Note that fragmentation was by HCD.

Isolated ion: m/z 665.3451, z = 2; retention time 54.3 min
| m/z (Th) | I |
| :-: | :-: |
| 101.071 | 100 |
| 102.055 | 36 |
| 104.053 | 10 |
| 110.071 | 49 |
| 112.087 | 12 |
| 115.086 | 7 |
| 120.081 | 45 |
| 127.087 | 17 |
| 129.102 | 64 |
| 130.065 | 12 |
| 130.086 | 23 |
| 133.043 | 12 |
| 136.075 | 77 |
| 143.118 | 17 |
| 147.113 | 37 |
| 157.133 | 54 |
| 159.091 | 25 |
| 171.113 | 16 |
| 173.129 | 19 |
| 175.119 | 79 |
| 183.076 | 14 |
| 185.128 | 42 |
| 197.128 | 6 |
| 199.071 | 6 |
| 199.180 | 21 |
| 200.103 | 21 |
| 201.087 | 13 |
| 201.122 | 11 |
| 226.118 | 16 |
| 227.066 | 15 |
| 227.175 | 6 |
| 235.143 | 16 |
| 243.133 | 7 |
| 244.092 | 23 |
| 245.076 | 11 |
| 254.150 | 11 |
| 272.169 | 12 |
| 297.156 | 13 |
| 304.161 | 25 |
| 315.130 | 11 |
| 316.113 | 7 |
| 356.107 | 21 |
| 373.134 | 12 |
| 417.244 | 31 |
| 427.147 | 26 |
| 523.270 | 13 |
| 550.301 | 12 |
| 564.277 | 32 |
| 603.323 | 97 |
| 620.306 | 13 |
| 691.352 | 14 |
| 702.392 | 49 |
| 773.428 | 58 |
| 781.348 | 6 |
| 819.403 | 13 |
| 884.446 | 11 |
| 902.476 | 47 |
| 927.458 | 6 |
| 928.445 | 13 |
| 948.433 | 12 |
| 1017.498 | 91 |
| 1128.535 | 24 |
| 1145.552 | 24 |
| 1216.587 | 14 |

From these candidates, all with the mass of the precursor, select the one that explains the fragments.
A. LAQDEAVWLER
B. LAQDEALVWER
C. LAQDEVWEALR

A fits best. The number of matched b and y ions is 11 for A, 9 for B and 7 for C.

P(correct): 99%
Ion assignments:
175.119	y1
304.161	y2
417.244	y3
603.323	y4
702.392	y5
773.428	y6
902.476	y7
1017.498	y8
1145.552	y9
1216.587	y10
185.128	b2
1128.535	y9-17
564.277	y9-18^2
157.133	a2
143.118	internal AV-28
171.113	internal AV
183.076	internal EA-18
200.103	internal AQ
201.087	internal EA
227.066	internal DE-18
243.133	internal LE
244.092	internal QD
245.076	internal DE
315.130	internal AQD
316.113	internal DEA
373.134	internal QDE
101.071	immonium Q
102.055	immonium E
112.087	immonium R-17
159.091	immonium W